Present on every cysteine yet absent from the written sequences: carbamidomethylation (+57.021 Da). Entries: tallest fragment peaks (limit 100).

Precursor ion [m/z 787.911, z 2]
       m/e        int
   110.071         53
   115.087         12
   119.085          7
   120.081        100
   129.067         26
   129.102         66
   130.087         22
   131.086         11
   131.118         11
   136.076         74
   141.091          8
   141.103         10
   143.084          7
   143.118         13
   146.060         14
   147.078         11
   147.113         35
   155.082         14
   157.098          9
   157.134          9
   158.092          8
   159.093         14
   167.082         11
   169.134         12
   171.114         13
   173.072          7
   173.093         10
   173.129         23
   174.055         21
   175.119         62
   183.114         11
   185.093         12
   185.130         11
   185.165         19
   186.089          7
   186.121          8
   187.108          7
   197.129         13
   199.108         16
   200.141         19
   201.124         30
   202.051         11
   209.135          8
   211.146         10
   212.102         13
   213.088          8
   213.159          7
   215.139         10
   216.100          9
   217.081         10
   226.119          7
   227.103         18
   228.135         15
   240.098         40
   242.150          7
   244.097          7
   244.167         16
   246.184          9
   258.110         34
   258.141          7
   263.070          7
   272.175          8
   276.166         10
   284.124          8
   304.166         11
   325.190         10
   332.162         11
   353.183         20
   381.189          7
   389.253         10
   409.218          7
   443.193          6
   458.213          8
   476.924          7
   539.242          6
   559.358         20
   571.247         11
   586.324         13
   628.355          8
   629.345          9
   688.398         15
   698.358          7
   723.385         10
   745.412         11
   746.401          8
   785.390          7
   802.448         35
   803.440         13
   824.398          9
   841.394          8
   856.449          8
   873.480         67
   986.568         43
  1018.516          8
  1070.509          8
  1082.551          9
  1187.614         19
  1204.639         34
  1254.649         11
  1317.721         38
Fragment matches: 175.119 -> y(1) +R | 276.166 -> y(2) +T | 389.253 -> y(3) +I | 559.358 -> y(5) +GL | 688.398 -> y(6) +E | 802.448 -> y(7) +N | 873.480 -> y(8) +A | 986.568 -> y(9) +L | 1204.639 -> y(10) +W[Dioxidation] | 1317.721 -> y(11) +L | 723.385 -> y(12)^2 +Q | 258.110 -> b(2) +EQ | 158.092 -> y(1)-17 | 856.449 -> y(8)-17 | 1187.614 -> y(10)-17 | 240.098 -> b(2)-18 | 353.183 -> b(3)-18 | 571.247 -> b(4)-18 | 159.093 -> imm W
Candidates:
1. EQLW[Dioxidation]LANEGLITR	90%
Theoretical neutral mass: 1573.8100 Da
Backbone bonds with an ion: 11 of 12
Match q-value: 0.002
Protein: Ras GTPase-activating-like protein IQGAP1 (IQGAP1, P46940)
Protein positions: 739-751
Protein's organism: Homo sapiens
Measured neutral mass: 1573.807 Da
Residues whose order the peaks leave open: G9-L10

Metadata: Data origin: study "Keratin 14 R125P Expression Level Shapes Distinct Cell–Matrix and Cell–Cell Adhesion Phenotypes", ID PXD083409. The specimen is from Homo sapiens. Sample conditions: material: integrin adhesion complexes from keratinocytes; time: 72 h culture; extract: DTBP-crosslinked integrin adhesion complex isolation, in-gel trypsin digestion. Proteins were proteolysed with trypsin. Mass spectrometer used: Q Exactive HF.